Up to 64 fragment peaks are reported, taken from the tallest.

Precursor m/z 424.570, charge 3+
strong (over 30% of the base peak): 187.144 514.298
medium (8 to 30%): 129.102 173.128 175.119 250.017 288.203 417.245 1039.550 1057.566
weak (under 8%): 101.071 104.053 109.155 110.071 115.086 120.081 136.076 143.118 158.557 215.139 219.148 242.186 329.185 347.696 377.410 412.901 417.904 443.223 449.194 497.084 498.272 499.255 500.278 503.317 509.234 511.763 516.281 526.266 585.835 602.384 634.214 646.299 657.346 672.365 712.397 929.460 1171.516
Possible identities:
  TLKEQGTPEIR [near certain]
Modifications: none
Monoisotopic mass: 1270.6881 Da
Share of listed intensity explained: 66%
Bond coverage: 9 of 10
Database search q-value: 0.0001
Protein's organism: Escherichia coli
Order taken from the database: E4-Q5
Assignments: 101.07 = immonium Q; 175.12 = y1; 187.14 = a2; 215.14 = b2; 242.19 = internal-LK; 288.20 = y2; 329.19 = b6²⁺; 417.25 = y3; 443.22 = internal-KEQG; 514.30 = y4; 585.84 = y10²⁺; 657.35 = b6; 672.37 = y6; 929.46 = y8; 1039.55 = y9-H2O; 1057.57 = y9

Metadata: The sample was taken from Escherichia coli. The sample: strain: chi1488 (minicell-producing); material: minicells (cell poles); extract: anti-GFP pull-down of MS2-GFP-bound RNA, on-bead tryptic digest. Protease for the digest: trypsin. Spectrometer: Q Exactive Plus. The software merged each recognised isotope cluster into one peak at charge 1.